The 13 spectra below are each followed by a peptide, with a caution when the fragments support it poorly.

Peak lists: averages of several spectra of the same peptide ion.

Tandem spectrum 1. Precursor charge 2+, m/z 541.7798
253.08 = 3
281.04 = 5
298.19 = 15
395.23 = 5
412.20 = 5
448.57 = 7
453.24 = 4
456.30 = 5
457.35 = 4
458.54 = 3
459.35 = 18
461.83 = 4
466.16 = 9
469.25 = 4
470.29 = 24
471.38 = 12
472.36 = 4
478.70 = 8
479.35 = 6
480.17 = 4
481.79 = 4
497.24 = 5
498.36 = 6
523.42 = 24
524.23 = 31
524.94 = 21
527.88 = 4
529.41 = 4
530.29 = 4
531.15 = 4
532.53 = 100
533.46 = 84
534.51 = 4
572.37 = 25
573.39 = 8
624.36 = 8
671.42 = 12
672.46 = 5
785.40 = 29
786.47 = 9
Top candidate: C(cam)HNVIGNIR (almost certain)
Chemical formula: C44H75N17O13S; Taxon: Plasmodium falciparum
Fragment matches: {"y_4": 459.35, "y_5": 572.37, "y_6": 671.42, "y_7": 785.40, "y_8^2+": 461.83, "b_2": 298.19, "b_3": 412.20, "b_5": 624.36, "b_3-NH3": 395.23, "p-H2O^2+": 532.53, "y_5 iso1": 573.39, "y_6 iso1": 672.46, "y_7 iso1": 786.47}

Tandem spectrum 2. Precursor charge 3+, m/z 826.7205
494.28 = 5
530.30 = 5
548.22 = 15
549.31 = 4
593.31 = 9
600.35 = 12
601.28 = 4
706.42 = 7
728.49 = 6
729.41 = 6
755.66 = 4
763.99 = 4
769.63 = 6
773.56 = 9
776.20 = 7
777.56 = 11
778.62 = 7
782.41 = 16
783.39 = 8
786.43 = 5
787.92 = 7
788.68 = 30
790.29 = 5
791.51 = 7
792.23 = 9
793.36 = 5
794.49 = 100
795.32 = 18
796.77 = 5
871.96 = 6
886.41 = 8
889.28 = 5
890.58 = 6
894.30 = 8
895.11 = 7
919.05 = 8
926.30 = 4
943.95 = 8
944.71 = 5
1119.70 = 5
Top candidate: KISYNETNLS(ph)ENDALIVMSEK (about even); alternatively KIS(ph)YNETNLSENDALIVMSEK (less likely); alternatively KISYNET(ph)NLSENDALIVMSEK (less likely)
The peaks do not settle the modification site.
Fragment matches under the best match: {"y_4": 494.28, "y_5": 593.31, "y_6": 706.42, "y_8": 890.58, "y_10": 1119.70, "p-H3PO4^3+": 794.49}

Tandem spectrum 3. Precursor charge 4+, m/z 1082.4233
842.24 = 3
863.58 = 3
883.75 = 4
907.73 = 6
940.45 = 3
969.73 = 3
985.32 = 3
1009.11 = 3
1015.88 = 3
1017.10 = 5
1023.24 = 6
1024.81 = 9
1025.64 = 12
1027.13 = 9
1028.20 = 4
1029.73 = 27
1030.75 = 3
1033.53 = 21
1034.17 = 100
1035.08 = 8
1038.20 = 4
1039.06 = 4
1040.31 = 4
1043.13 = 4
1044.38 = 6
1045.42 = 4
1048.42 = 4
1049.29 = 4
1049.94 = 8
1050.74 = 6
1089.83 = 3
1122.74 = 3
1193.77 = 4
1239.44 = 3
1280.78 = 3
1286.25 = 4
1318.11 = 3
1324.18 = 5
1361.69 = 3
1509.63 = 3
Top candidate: NYNMEVDRNEEDNKGEDES(ph)DT(ph)HDEHGEDNVYLLNK (about even); alternatively NYNMEVDRNEEDNKGEDES(ph)DTHDEHGEDNVY(ph)LLNK (less likely); alternatively NY(ph)NMEVDRNEEDNKGEDES(ph)DTHDEHGEDNVYLLNK (less likely); alternatively NYNMEVDRNEEDNKGEDESDT(ph)HDEHGEDNVY(ph)LLNK (less likely)
The peaks do not settle the modification site.
Fragment matches under the best match: {"y_7": 863.58, "b_12": 1509.63, "b_17^2+": 1027.13, "y_17-H3PO4^2+": 1024.81}

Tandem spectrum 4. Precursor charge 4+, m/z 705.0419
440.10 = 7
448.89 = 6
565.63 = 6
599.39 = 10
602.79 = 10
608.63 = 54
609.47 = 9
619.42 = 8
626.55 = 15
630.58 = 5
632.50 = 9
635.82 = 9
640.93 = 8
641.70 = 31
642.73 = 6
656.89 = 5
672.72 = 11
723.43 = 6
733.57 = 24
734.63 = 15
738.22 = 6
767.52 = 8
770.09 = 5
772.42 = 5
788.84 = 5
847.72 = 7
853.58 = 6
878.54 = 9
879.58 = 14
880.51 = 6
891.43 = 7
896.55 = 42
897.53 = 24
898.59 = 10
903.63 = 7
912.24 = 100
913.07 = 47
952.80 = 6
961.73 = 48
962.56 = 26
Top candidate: KEHS(ph)NEC(cam)FTHNDNEVYNTEELK (about even); alternatively KEHSNEC(cam)FT(ph)HNDNEVYNTEELK (less likely)
The peaks do not settle the modification site.
Fragment matches under the best match: {"y_5": 619.42, "y_6": 733.57, "y_7": 896.55, "y_7^2+": 448.89, "b_14^2+": 912.24, "b_14^3+": 608.63, "b_15^2+": 961.73, "b_15^3+": 641.70, "y_7-H2O": 878.54, "y_7-NH3": 879.58, "y_7-NH3 iso1": 880.51, "y_7 iso1": 897.53}

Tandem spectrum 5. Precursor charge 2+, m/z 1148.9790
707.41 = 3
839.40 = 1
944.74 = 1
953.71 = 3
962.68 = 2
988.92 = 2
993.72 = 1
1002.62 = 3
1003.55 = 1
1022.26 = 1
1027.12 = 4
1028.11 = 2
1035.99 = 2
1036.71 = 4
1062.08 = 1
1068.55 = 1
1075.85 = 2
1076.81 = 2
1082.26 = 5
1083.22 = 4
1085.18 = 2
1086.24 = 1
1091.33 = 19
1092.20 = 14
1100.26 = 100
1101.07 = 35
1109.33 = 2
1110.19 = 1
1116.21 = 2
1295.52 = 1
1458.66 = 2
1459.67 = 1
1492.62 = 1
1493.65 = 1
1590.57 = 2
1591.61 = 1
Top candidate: S(ph)RSSNNIYTNEEDEFHFK (about even); alternatively SRS(ph)SNNIYTNEEDEFHFK (less likely); alternatively SRSS(ph)NNIYTNEEDEFHFK (less likely)
The peaks do not settle the modification site.
Fragment matches under the best match: {"y_5": 707.41, "b_13-H3PO4": 1492.62, "b_16-H3PO4^2+": 953.71, "b_17-H3PO4^2+": 1027.12, "p-H3PO4^2+": 1100.26, "b_13-H3PO4 iso1": 1493.65}

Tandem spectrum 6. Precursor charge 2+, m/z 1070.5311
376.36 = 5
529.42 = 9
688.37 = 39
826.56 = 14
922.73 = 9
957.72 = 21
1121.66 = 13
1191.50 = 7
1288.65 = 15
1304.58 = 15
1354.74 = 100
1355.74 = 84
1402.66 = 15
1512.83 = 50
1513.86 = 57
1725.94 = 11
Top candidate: AYT(ph)LVGTPHYMAPEVILGK (highly likely)
Chemical formula: C96H151N22O29PS; Taxon: Plasmodium falciparum
Fragment matches: {"y_5": 529.42, "y_8": 826.56, "y_9": 957.72, "y_12": 1354.74, "y_14": 1512.83, "b_7-H3PO4": 688.37, "b_14-H3PO4": 1513.86, "b_16-H3PO4": 1725.94, "y_12 iso1": 1355.74}

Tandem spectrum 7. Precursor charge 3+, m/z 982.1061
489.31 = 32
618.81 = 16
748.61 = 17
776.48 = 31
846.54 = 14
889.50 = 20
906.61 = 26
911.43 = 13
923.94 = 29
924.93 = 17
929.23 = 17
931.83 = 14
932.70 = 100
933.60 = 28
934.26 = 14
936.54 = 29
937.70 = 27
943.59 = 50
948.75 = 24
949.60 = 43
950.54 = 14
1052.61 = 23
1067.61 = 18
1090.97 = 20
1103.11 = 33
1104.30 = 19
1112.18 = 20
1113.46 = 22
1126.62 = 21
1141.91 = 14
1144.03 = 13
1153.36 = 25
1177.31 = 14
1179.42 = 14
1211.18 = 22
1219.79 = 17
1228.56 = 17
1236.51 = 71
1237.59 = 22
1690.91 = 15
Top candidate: ENS(ph)LDTPMRGDNIGQPSYLGMVPGMGK (more likely than not); alternatively ENSLDT(ph)PMRGDNIGQPSYLGMVPGMGK (less likely)
The peaks do not settle the modification site.
Fragment matches under the best match: {"y_5": 489.31, "y_8": 776.48, "y_9": 889.50, "y_10": 1052.61, "y_12": 1236.51, "y_12^2+": 618.81, "y_18^2+": 911.43, "y_21^2+": 1103.11, "y_23^2+": 1211.18, "b_20^2+": 1113.46, "b_22^2+": 1228.56, "b_21^2+ or b_22-H3PO4^2+": 1179.42, "p-H3PO4^3+": 949.60, "y_12 iso1": 1237.59}

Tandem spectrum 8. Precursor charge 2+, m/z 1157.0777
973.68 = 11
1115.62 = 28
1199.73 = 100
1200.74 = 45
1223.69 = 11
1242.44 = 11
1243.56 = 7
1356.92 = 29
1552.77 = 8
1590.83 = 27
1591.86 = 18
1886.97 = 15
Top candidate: SLKS(ph)NIMMEPELVSVIDTVK (about even); alternatively S(ph)LKSNIMMEPELVSVIDTVK (about even)
The peaks do not settle the modification site.
Fragment matches under the best match: {"y_9": 973.68, "y_11": 1199.73, "y_14": 1590.83, "b_13": 1552.77, "y_17-H3PO4": 1886.97, "b_11-H3PO4": 1242.44, "y_11 iso1": 1200.74, "b_11-H3PO4 iso1": 1243.56, "y_14 iso1": 1591.86}

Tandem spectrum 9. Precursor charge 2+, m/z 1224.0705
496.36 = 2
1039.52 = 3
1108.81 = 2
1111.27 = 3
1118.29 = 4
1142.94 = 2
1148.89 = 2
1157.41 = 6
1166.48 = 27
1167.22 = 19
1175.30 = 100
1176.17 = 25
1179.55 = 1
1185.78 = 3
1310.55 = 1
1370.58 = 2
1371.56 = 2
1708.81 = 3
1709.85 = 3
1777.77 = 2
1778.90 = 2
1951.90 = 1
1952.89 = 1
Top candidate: DSLKKS(ph)PLQSEDINSNDSVYK (more likely than not); alternatively DS(ph)LKKSPLQSEDINSNDSVYK (less likely)
The peaks do not settle the modification site.
Fragment matches under the best match: {"y_4": 496.36, "y_9": 1039.52, "y_12": 1370.58, "y_15": 1708.81, "y_20^2+": 1166.48, "b_17": 1951.90, "y_16-H3PO4": 1777.77, "b_12-H3PO4": 1310.55, "p-H3PO4^2+": 1175.30, "y_12 iso1": 1371.56, "y_15 iso1": 1709.85, "y_16-H3PO4 iso1": 1778.90, "b_17 iso1": 1952.89}

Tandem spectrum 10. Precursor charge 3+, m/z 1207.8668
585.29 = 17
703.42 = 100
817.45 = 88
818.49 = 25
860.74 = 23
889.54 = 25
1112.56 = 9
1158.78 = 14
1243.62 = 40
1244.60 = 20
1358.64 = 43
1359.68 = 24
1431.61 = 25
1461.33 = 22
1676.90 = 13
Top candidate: LLDQDMKEIDTEMNS(ph)YEKDLELANPNEESK (about even); alternatively LLDQDMKEIDTEMNSY(ph)EKDLELANPNEESK (less likely); alternatively LLDQDMKEIDT(ph)EMNSYEKDLELANPNEESK (less likely)
The peaks do not settle the modification site.
Fragment matches under the best match: {"y_6": 703.42, "y_7": 817.45, "y_11": 1243.62, "y_12": 1358.64, "b_5": 585.29, "b_12": 1431.61, "b_14": 1676.90, "y_10-H2O": 1112.56, "y_7 iso1": 818.49, "y_11 iso1": 1244.60, "y_12 iso1": 1359.68}

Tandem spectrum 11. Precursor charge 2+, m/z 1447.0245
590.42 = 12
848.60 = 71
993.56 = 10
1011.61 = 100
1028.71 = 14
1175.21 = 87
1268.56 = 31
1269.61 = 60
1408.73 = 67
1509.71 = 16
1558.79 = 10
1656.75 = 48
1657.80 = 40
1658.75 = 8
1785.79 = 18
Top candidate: EGMEVLS(ph)S(ph)DEEEEEEYEEDNTLK (highly likely)
Chemical formula: C111H171N25O59P2S; Taxon: Plasmodium falciparum
Fragment matches: {"y_5": 590.42, "y_7": 848.60, "y_8": 1011.61, "y_10": 1269.61, "y_13": 1656.75, "y_14": 1785.79, "y_8-H2O": 993.56, "y_12-H2O": 1509.71, "y_19-H3PO4^2+": 1175.21, "b_11-H3PO4": 1268.56, "y_13 iso1": 1657.80}

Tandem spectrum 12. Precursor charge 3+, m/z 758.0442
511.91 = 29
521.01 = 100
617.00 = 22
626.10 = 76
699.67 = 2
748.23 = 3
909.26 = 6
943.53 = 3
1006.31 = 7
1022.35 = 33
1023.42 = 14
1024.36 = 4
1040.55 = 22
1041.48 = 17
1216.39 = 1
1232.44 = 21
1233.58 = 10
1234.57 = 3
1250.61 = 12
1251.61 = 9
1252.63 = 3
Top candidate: NNM(ox)YQQNIPLPPPINNFNK (about even)
Fragment matches: {"y_8": 943.53, "y_9": 1040.55, "y_9^2+": 521.01, "y_11": 1250.61, "y_11^2+": 626.10, "b_7": 909.26, "b_8": 1022.35, "b_10": 1232.44, "b_10^2+": 617.00, "b_17^2+": 1006.31, "b_8^2+ or y_9-H2O^2+": 511.91, "b_8 iso1": 1023.42, "y_9 iso1": 1041.48, "b_10 iso1": 1233.58, "y_11 iso1": 1251.61}

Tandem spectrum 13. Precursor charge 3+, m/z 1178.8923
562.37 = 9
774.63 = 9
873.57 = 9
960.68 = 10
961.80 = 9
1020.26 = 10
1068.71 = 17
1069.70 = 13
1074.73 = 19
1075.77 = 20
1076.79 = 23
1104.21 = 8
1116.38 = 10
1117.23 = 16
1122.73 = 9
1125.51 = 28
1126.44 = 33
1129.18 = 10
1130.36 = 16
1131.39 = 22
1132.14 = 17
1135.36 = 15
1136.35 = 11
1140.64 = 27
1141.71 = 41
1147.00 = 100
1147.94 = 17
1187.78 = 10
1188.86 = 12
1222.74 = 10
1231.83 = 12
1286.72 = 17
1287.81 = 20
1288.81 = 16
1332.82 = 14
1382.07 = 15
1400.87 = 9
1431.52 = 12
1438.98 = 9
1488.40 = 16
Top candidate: KEEKEIDTDS(ph)STEGDEFDIVLNSVVISQISK (less likely); alternatively KEEKEIDTDSS(ph)TEGDEFDIVLNSVVISQISK (less likely); alternatively KEEKEIDT(ph)DSSTEGDEFDIVLNSVVISQISK (less likely); alternatively KEEKEIDTDSST(ph)EGDEFDIVLNSVVISQISK (less likely)
The peaks do not settle the modification site.
Fragment matches under the best match: {"y_5": 562.37, "y_7": 774.63, "y_8": 873.57, "y_9": 960.68, "y_10": 1074.73, "y_11": 1187.78, "y_12": 1286.72, "y_21^2+": 1140.64, "b_18^2+ or b_29-H3PO4^3+": 1068.71, "b_30^3+ or y_30-H2O^3+": 1130.36}

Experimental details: Origin (species): Plasmodium falciparum. Fragmentation type: CID. Fragments were measured at unit resolution, so match them within 0.5 m/z.